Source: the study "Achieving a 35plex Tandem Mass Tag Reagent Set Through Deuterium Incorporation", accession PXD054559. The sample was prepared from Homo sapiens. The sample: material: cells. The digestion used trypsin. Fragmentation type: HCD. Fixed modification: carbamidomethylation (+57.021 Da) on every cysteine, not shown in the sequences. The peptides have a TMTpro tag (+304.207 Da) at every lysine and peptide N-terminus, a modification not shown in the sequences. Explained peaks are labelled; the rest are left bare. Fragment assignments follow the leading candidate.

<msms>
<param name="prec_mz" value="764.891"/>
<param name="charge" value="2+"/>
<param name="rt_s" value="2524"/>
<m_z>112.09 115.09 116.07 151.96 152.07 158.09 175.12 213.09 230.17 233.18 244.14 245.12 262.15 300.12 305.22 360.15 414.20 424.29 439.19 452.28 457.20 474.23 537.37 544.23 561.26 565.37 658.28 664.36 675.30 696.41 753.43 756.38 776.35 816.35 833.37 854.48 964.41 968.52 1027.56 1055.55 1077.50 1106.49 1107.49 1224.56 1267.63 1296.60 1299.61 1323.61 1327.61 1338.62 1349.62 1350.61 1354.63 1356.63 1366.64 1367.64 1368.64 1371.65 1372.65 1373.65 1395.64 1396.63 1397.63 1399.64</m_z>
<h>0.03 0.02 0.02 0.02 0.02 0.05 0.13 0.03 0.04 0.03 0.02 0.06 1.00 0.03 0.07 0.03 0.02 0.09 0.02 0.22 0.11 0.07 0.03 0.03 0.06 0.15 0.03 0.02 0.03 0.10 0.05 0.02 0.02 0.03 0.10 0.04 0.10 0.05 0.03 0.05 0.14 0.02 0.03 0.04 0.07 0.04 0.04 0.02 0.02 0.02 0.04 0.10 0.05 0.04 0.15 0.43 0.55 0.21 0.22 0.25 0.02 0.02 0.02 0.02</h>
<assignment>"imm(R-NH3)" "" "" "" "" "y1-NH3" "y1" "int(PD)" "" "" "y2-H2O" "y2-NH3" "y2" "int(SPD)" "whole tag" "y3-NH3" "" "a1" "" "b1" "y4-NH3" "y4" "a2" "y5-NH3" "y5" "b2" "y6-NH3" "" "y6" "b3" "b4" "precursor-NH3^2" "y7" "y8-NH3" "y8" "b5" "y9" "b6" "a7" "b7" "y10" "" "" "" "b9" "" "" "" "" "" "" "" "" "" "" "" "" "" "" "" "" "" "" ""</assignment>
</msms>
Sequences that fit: {"FLMGTNSPDSR": "99%"}
Modifications: only the fixed ones; Explained intensity: 54%; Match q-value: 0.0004; Protein: Inactive C-alpha-formylglycine-generating enzyme 2 (SUMF2, Q8NBJ7); Protein positions: 38-48; Species: Homo sapiens; Order taken from the database: P8-D9